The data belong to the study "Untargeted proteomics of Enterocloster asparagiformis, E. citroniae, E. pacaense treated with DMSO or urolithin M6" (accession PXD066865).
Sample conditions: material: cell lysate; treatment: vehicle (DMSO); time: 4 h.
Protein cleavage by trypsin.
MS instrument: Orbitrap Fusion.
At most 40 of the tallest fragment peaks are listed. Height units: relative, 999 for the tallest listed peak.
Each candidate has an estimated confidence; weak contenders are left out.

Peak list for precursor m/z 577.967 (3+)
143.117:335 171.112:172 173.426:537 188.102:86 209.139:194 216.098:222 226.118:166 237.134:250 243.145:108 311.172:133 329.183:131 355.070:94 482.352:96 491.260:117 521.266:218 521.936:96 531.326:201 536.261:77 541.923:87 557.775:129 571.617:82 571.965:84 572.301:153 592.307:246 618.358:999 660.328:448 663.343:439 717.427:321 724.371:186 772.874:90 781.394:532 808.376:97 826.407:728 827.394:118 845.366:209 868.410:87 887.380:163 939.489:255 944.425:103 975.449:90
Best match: no peptide assigned